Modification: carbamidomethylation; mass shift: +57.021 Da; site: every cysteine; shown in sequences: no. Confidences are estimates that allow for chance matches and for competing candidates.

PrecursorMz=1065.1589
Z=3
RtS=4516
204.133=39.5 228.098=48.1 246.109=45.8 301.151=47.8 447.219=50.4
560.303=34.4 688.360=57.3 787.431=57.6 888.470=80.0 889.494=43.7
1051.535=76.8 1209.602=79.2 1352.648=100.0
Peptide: STGMIEMVMDRFTIENEGTYTVQIQDGK - fairly high, 90%
Chemical formula: C135H217N35O48S3
Intensity explained: 94%
Bonds covered: 10 of 27
Taxon: Mus musculus
Precursor neutral mass: 3192.455 Da
Marked peaks:
204.133	y2
447.219	y4
560.303	y5
688.360	y6
787.431	y7
888.470	y8
1051.535	y9
1209.602	y11
1352.648	y23(2+)
246.109	b3
301.151	y3-H2O
228.098	b3-H2O

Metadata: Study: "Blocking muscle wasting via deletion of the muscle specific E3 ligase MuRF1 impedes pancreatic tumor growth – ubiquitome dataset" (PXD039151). In terms of species, the sample is from Mus musculus. Tibialis anterior muscles pooled per group (3-6 mice), proteins extracted and trypsin digested, diGly (K-ε-GG) peptides enriched with the PTMScan Ubiquitin Remnant Motif kit, LC-MS/MS on Orbitrap Fusion Lumos. Sample conditions: material: tibialis anterior muscle (pooled); extract: diGly (K-ε-GG) ubiquitin remnant peptide enrichment. The digest was prepared with trypsin. Recorded with HCD fragmentation (instrument: Orbitrap Fusion Lumos).